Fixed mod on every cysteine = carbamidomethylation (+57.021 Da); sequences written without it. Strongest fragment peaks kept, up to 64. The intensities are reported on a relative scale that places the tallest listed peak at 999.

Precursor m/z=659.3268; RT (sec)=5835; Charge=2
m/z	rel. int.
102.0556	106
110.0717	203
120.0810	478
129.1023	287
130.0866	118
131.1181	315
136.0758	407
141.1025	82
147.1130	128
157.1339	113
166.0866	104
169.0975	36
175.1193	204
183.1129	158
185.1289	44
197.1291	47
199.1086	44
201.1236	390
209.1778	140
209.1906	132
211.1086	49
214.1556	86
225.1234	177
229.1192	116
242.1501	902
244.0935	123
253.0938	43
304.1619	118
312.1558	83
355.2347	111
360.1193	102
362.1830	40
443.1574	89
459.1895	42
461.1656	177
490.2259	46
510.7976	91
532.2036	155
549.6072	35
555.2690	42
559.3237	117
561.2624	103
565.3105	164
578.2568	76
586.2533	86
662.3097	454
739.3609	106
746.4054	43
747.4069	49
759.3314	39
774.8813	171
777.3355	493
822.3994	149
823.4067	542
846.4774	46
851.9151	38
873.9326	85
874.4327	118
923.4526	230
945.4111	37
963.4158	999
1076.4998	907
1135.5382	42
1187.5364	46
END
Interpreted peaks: {"175.1193": "y1", "304.1619": "y2", "490.2259": "y4", "561.2624": "y5", "662.3097": "y6", "777.3355": "y7", "963.4158": "y8", "1076.4998": "y9", "242.1501": "b2", "355.2347": "b3", "759.3314": "y7-18", "945.4111": "y8-18", "1187.5364": "y10-17", "225.1234": "b2-17", "214.1556": "a2", "102.0556": "imm. E"}
ID: LQIWDTAGQ(deam)ER
Conf.: tentative
Alternative assignments: IQLWDTAGQ(deam)ER - speculative; LQLWDTAGQ(deam)ER - speculative; IQIWDTAGQ(deam)ER - speculative

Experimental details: The material is from Homo sapiens. Sample conditions: material: stimulated saliva; extract: LysC and trypsin digest; method: nano-LC C18 reversed phase, Q Exactive HF, top12 DDA HCD. Digested with trypsin. MS/MS fragmentation: HCD.